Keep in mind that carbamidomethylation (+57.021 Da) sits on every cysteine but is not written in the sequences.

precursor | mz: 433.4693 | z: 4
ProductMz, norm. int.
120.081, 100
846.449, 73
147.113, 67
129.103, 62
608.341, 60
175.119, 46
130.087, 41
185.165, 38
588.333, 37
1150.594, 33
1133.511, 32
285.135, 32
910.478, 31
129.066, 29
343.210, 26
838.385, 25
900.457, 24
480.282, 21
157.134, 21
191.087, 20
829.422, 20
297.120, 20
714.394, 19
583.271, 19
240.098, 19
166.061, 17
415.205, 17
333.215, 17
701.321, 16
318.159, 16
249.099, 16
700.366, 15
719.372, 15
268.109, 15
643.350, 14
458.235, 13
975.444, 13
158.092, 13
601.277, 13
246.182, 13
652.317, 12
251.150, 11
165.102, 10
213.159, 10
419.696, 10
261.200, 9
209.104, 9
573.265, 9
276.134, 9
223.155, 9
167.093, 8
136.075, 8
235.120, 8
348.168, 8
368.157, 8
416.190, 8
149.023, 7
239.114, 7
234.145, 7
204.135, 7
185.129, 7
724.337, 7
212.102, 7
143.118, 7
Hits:
* VLAGSGLTGHHQDDAPR - 0.99
Modified residues: none
Chemical formula: C72H115N25O25
Explained intensity: 20%
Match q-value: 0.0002
Protein match: Histidine ammonia-lyase (hutH, A0ABY3YZB4)
Protein positions: 263-279
Taxon: Streptomyces rimosus
Neutral mass: 1729.848 Da
Residues the ladder does not order: V1-L2, G4-S5, G6-L7, T8-G9, A15-P16
Peaks accounted for:
- 175.119: y1
- 343.210: y3
- 458.235: y4
- 573.265: y5
- 701.321: y6
- 838.385: y7
- 419.696: y7++
- 975.444: y8
- 1133.511: y10
- 652.317: y12++
- 724.337: y14++
- 213.159: b2
- 158.092: y1-NH3
- 185.165: a2

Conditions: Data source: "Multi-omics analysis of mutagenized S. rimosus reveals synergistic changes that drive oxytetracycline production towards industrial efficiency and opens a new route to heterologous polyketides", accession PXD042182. The sample is from Streptomyces rimosus subsp. rimosus. Conditions of this sample: material: cells. Digestion was done with trypsin. Mass spectrometer used: Q Exactive HF. Where isotope peaks gave a fragment's charge, it was converted to its singly charged m/z.